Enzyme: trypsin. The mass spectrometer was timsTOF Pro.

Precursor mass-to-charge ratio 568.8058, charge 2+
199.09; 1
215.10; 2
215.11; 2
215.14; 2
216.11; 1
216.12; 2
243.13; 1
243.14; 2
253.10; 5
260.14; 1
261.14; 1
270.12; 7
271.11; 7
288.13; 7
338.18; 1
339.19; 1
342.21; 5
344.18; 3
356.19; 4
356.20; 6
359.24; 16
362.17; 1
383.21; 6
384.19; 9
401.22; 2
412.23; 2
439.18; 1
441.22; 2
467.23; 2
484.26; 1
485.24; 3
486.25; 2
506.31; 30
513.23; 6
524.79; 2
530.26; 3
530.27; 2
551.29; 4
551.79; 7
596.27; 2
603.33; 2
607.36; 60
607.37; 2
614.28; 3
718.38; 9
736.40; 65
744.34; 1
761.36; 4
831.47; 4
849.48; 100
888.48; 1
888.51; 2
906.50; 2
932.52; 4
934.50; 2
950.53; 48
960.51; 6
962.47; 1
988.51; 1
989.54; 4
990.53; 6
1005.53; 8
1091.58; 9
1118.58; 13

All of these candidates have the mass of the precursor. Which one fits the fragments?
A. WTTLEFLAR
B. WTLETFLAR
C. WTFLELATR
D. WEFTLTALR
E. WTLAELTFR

Option: B; peptide: WTLETFLAR. b and y ions matched to peaks: 5 for A, 9 for B, 3 for C, 2 for D and 5 for E.

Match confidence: 99%
Fragment matches:
y3 +LAR 359.24
y4 +F 506.31
y5 +T 607.36
y6 +E 736.40
y7 +L 849.48
y8 +T 950.53
b2 +WT 288.13
b3 +L 401.22
b4 +E 530.26
y3-NH3 342.21
y6-H2O 718.38
y7-H2O 831.47
y8-H2O 932.52
b2-H2O 270.12
b3-H2O 383.21
a2 260.14
TL internal 215.14
TLE internal 344.18